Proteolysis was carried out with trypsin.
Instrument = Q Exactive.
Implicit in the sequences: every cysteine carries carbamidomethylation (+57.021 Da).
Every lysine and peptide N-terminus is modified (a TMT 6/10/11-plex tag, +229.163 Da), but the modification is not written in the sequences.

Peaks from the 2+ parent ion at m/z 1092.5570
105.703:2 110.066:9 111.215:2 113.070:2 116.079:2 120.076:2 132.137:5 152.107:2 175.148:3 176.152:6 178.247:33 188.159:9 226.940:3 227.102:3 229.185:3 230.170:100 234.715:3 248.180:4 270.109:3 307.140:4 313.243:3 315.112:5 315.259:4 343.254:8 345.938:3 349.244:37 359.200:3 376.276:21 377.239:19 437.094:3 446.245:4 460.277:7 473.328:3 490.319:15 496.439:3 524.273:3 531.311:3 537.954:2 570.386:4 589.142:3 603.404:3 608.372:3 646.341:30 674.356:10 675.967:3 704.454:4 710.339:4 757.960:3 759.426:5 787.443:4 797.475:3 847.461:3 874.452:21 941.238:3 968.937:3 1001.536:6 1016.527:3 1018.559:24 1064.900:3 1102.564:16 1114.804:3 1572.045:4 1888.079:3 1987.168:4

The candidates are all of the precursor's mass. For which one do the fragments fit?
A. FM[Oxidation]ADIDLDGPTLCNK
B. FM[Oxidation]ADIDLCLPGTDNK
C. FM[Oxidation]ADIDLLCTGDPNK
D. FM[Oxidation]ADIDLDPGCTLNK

(D)

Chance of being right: 0.99
Marked peaks: 230.170 = tag ion, 270.109 = internal DPG, 315.112 = internal PGC, 349.244 = a1, 376.276 = y1, 377.239 = b1, 460.277 = b2-CH4SO, 490.319 = y2, 524.273 = b2, 531.311 = b3-CH4SO, 603.404 = y3, 646.341 = b4-CH4SO, 704.454 = y4, 710.339 = b4, 759.426 = b5-CH4SO, 847.461 = y5-NH3, 874.452 = b6-CH4SO, 1001.536 = y7-NH3, 1018.559 = y7, 1102.564 = b8-CH4SO